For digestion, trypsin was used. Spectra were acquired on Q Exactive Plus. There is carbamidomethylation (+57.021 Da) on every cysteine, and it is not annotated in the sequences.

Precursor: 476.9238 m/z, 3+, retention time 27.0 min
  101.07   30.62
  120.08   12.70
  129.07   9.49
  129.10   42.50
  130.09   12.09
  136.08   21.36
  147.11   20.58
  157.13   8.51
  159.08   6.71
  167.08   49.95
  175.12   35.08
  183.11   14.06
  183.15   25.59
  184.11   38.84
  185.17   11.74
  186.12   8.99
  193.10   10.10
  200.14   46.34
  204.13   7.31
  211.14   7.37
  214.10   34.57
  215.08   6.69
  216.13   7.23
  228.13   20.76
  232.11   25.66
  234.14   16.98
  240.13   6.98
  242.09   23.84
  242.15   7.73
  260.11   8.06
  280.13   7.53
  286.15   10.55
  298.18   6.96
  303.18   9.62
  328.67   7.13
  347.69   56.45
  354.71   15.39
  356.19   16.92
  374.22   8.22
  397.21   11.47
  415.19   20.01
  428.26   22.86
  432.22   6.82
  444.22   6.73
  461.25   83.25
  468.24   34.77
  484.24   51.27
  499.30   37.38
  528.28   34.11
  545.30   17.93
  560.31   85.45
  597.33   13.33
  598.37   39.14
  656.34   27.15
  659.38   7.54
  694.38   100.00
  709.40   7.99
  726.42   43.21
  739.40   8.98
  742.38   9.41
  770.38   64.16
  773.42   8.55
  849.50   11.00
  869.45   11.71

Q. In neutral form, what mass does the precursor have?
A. 1427.750 Da; that is (m/z − 1.00728) times 3.

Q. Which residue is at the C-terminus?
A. R, that is, arginine.

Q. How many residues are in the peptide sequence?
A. Peptide length = 12 residues.

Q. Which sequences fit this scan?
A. REELQNVVSAQR (confidence 99%)

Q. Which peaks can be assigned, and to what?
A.
mz,ion
175.12,y1 +R
303.18,y2 +Q
374.22,y3 +A
461.25,y4 +S
560.31,y5 +V
659.38,y6 +V
773.42,y7 +N
286.15,b2 +RE
415.19,b3 +E
528.28,b4 +L
656.34,b5 +Q
328.67,b5²⁺
770.38,b6 +N
869.45,b7 +V
444.22,y4-NH3
742.38,a6
356.19,int LQN
101.07,Imm-Q

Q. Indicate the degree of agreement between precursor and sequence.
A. Error in ppm: +1.0 (calculated m/z 476.9233).

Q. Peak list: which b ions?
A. b2, b3, b4, b5, b6 and b7.

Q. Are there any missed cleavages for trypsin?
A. Cleavage was missed after R1, for a total of 1.